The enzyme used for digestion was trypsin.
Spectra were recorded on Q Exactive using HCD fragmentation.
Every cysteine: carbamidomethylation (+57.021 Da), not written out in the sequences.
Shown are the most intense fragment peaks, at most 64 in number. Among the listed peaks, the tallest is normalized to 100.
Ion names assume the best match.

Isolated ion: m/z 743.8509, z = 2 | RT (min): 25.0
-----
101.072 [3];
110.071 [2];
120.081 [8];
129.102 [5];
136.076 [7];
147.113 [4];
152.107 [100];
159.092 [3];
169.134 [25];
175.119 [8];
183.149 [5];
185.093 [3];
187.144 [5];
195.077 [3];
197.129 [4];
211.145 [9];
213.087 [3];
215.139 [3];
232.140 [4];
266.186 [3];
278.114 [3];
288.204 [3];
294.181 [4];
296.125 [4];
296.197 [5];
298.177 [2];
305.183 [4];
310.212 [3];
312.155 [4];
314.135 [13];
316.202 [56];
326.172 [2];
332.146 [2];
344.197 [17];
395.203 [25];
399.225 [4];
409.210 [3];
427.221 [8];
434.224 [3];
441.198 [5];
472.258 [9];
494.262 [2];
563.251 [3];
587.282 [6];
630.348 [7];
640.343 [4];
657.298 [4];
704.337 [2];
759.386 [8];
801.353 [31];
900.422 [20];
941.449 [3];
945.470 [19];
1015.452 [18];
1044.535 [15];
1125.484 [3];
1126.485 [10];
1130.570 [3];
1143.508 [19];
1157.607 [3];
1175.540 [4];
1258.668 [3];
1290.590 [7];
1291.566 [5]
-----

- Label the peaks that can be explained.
  101.072	immonium Q
120.081	immonium F
136.076	immonium Y
169.134	a(1)
175.119	y(1)
232.140	y(2)
316.202	a(2)
344.197	b(2)
395.203	y(3)
472.258	b(3)
563.251	y(10)-18^2
587.282	b(4)
657.298	y(5)
801.353	y(7)
900.422	y(8)
1015.452	y(9)
1125.484	y(10)-18
1126.485	y(10)-17
1143.508	y(10)
1290.590	y(11)

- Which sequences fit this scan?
  K(+68.03)FQDVGSFDYGR
Confidence: fairly confident